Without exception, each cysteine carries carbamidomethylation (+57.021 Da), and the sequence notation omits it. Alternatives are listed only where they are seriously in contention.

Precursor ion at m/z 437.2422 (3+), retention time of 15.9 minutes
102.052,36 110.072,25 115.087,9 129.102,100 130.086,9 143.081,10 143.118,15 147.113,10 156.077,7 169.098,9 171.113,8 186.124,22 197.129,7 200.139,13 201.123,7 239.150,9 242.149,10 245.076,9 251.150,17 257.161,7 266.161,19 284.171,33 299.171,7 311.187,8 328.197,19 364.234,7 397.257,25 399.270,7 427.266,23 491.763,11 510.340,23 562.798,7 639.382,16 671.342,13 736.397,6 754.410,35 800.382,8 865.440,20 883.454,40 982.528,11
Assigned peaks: 147.113 -> y1 +K, 284.171 -> y2 +H, 397.257 -> y3 +L, 510.340 -> y4 +L, 639.382 -> y5 +E, 754.410 -> y6 +D, 883.454 -> y7 +E, 982.528 -> y8 +V, 491.763 -> y8^2, 562.798 -> y10^2 +AA, 186.124 -> b2 +GK, 257.161 -> b3 +A, 328.197 -> b4 +A, 427.266 -> b5 +V, 671.342 -> b7 +ED, 800.382 -> b8 +E, 129.102 -> y1-H2O, 130.086 -> y1-NH3, 266.161 -> y2-H2O, 311.187 -> y5-H2O^2, 736.397 -> y6-H2O, 865.440 -> y7-H2O, 169.098 -> b2-NH3, 239.150 -> b3-H2O, 399.270 -> a5, 115.087 -> int(AA-CO), 143.081 -> int(AA), 143.118 -> int(AV-CO), 171.113 -> int(AV), 200.139 -> int(KA), 242.149 -> int(AAV), 245.076 -> int(ED), 251.150 -> int(LH), 364.234 -> int(LLH), 110.072 -> Imm-H
Likeliest peptide: GKAAVEDELLHK [confident]
PTMs: none; Calculated monoisotopic mass: 1308.7038 Da; Precursor mass error: +0.8 ppm; Backbone bonds with an ion: 10 of 11; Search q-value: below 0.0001; From protein: Uncharacterized protein (SMACR_06292, A0A8S8ZWH9); Location: 270-281; Species: Sordaria macrospora; Observed mass: 1308.705 Da

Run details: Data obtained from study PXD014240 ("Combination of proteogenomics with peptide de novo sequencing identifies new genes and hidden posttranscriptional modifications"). The biological material was derived from Sordaria macrospora. Sample details: strain: R19027 (wild type); genotype: wild type; genome: PRJNA391581; material: mycelium; time: 7 days; medium: BMM liquid medium; method: trypsin digestion, pH 8. Digestion: trypsin.